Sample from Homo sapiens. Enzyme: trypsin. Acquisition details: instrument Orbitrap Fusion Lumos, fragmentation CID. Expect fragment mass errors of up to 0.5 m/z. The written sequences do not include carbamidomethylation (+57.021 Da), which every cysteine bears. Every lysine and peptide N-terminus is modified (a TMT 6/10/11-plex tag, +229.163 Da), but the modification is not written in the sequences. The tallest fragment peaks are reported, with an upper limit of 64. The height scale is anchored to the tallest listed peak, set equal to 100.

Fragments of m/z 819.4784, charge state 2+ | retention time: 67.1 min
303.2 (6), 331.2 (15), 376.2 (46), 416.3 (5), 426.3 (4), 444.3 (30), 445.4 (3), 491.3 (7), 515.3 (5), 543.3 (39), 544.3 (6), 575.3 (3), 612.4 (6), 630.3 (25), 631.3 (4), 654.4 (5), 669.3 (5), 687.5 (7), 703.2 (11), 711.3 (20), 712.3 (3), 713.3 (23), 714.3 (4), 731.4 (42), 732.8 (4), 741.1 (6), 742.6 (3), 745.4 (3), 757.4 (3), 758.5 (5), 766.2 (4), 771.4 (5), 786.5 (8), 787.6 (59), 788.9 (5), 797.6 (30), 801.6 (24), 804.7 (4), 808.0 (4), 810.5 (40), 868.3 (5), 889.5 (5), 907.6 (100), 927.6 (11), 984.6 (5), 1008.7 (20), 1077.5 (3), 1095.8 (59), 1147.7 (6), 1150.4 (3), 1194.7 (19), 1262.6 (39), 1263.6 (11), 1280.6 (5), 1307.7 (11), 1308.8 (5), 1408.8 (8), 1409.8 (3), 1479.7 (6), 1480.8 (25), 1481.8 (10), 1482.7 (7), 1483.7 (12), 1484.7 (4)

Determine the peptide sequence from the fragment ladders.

Precursor (2+) at m/z 819.4784: neutral mass 1636.942 Da.

We read the y series from the C-terminus, starting from water plus a proton (19.018):
y1 376.2: +357.2 = K(+229.16)
y2 491.3: +115.1 = D
y3 654.4: +163.1 = Y
y4 711.3: +56.9 = G
y6 907.6: +196.3 = possibly P + V (order not shown)
y7 1008.7: +101.1 = T
y8 1095.8: +87.1 = S
y9 1194.7: +98.9 = V
y10 1307.7: +113.0 = L/I
From: last y ion; to: whole peptide (MH+); difference: 330.2 = T with the terminal +229.16

b series | from N-terminus | start H+ (1.007):
b1 331.2: +330.2 = T with the terminal +229.16
b2 444.3: +113.1 = L/I
b3 543.3: +99.0 = V
b4 630.3: +87.0 = S
b5 731.4: +101.1 = T
b7 927.6: +196.2 = possibly P + V (order not shown)
b8 984.6: +57.0 = G
b9 1147.7: +163.1 = Y
b10 1262.6: +114.9 = D
Subtracting water and the last b ion from MH+: 357.3 = K(+229.16)

Result: TLVST{196.2}GYDK, incomplete where a mass is shown. L stands for leucine or isoleucine, which have the same mass.

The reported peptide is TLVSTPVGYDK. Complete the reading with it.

196.2: PV, 196.121 by calculation
Its calculated mass is 1636.944 Da, and the precursor gives 1636.942.

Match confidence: 0.99
Assignments:
- 907.6: y6
- 1095.8: y8
- 376.2: y1
- 731.4: b5
- 543.3: b3
- 1262.6: b10
- 444.3: b2
- 630.3: b4
- 713.3: b5-H2O
- 711.3: y4
- 1008.7: y7
- 1194.7: y9
- 331.2: b1
- 1307.7: y10
- 1263.6: b10 M+1
- 927.6: b7
- 491.3: y2
- 544.3: b3 M+1
- 303.2: a1
- 1147.7: b9
- 612.4: b4-H2O
- 984.6: b8
- 654.4: y3
- 515.3: a3
- 416.3: a2
- 889.5: y6-H2O
- 1308.8: y10 M+1
- 714.3: b5-H2O M+1
- 631.3: b4 M+1
- 426.3: b2-H2O
- 1077.5: y8-H2O
- 445.4: b2 M+1
- 712.3: y4 M+1